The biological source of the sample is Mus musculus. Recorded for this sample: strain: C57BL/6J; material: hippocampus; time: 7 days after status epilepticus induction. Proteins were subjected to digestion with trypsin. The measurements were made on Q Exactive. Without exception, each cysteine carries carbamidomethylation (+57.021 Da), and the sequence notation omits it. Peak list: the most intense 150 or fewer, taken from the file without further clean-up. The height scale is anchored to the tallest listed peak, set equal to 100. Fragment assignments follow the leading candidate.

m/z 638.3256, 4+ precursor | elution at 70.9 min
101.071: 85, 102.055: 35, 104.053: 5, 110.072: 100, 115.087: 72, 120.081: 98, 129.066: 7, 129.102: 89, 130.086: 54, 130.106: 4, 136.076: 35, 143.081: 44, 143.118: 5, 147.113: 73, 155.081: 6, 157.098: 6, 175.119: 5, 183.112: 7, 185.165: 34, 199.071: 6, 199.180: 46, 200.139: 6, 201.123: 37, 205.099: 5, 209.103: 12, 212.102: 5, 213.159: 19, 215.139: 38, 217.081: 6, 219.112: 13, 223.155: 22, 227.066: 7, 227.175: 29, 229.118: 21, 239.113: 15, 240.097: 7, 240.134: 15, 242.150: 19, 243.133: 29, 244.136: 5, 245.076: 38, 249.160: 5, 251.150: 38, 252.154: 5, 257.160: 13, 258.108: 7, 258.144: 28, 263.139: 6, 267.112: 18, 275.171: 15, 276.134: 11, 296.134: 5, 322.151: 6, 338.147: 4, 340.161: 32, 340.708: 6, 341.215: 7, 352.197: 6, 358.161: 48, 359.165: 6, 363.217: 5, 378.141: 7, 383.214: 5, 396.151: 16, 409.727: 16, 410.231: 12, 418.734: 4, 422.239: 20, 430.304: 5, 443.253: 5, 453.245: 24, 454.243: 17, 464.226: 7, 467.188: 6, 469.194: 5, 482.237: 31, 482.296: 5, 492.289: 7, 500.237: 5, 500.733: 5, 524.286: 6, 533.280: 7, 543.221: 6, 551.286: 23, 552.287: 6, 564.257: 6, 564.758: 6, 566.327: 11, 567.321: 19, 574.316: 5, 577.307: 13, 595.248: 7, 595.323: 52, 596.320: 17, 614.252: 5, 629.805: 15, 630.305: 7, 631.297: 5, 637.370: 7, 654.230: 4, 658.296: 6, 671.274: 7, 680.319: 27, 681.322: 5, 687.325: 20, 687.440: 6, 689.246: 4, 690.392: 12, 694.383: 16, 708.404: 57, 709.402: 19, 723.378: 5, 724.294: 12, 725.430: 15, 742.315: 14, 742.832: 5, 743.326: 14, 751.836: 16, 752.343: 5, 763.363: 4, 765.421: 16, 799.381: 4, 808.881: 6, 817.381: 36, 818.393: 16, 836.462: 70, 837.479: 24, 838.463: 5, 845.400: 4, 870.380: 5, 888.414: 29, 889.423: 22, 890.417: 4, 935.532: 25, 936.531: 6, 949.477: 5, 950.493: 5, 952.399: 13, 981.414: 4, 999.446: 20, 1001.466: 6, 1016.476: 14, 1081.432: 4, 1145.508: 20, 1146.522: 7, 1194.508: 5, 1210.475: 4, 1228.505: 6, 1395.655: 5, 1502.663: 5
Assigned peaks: y1 +K at 147.113, y2 +Q at 275.171, y3 +F at 422.239, y4 +E at 551.286, y5 +E at 680.319, y6 +H at 817.381, y7 +A at 888.414, y8 +Q at 1016.476, y9 +E at 1145.508, y10++ +L at 629.805, y11++ +D at 687.325, y12 +E at 1502.663, y12++ at 751.836, b2 +AA at 143.081, b5 +TTH at 482.237, b6 +L at 595.323, b7 +L at 708.404, b8 +Q at 836.462, b8++ at 418.734, b9 +V at 935.532, y1-H2O at 129.102, y1-NH3 at 130.086, y2-H2O at 257.160, y2-NH3 at 258.144, y6-H2O at 799.381, y8-NH3 at 999.446, y8-NH3++ at 500.237, y9-H2O++ at 564.257, y9-NH3++ at 564.758, y12-H2O++ at 742.832, b5-H2O at 464.226, b6-H2O at 577.307, b7-H2O at 690.392, b8-H2O++ at 409.727, b13-H2O++ at 694.383, a2 at 115.087, a5 at 454.243, a6 at 567.321, internal VL-CO at 185.165, internal LL-CO at 199.180, internal DL-CO at 201.123, internal AH at 209.103, internal VL at 213.159, internal LE-CO at 215.139, internal ED-CO at 217.081, internal HL-CO at 223.155, internal ED-H2O at 227.066, internal LL at 227.175, internal DL at 229.118, internal TH at 239.113, internal EQ-H2O at 240.097, internal LQ at 242.150, internal LE at 243.133, internal ED at 245.076, internal HL at 251.150, internal EQ at 258.108, internal FQ at 276.134, internal TTH-H2O at 322.151, internal AHE at 338.147, internal TTH at 340.161, internal LQV at 341.215, internal THL at 352.197, internal LED at 358.161, internal HEE-H2O at 378.141, internal HEE at 396.151, internal TTHL at 453.245, internal AHEE at 467.188, internal HLLQ at 492.289, internal HEEF at 543.221, imm. Q at 101.071, imm. E at 102.055, imm. H at 110.072, imm. F at 120.081, y1-H2O M+1 at 130.106, internal LE M+1 at 244.136, internal HL M+1 at 252.154, internal LED M+1 at 359.165, b8-H2O++ M+1 at 410.231, y4 M+1 at 552.287, b6 M+1 at 596.320, y10++ M+1 at 630.305, y5 M+1 at 681.322, b7 M+1 at 709.402, y12++ M+1 at 752.343, y7 M+1 at 889.423, b9 M+1 at 936.531
Hits:
#1 AATTHLLQVLEDLEQAHEEFQK [0.99]
Chemical formula: C112H176N30O38
Monoisotopic mass: 2549.2762 Da
Precursor mass error: -1.1 ppm
Explained intensity: 81%
Cleavages seen: 18 of 21
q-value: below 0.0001
Organism: Mus musculus
Observed mass: 2549.273 Da
Residues whose order the peaks leave open: T3-H5